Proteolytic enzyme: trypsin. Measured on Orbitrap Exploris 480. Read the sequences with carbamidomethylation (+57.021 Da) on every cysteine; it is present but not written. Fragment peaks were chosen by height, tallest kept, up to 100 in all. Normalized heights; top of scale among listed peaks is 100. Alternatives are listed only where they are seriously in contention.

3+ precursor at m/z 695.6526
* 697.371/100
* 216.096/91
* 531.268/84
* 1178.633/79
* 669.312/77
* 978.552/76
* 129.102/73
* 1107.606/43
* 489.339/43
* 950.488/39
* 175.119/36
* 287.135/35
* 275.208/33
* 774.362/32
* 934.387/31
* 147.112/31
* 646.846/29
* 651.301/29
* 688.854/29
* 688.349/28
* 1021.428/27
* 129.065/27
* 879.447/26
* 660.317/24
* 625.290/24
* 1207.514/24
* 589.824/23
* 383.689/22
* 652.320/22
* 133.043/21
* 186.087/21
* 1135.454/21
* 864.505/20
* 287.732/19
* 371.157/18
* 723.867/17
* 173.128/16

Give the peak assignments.
y(1)	175.119
y(4)	531.268
y(5)	660.317
y(6)	774.362
y(7)	934.387
y(8)	1021.428
y(9)	1135.454
b(6)	669.312
b(7)++	383.689
b(8)	879.447
b(9)	950.488
b(6)-H2O	651.301
imm. C(cam)	133.043

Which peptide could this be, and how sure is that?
{"RPCGPTPLANSCNEPCVR": "99%"}

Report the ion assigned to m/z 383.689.
That peak, m/z 383.689, is b(7)++: the first 7 residues (RPCGPTP), charge 2+.

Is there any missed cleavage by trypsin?
No missed cleavages.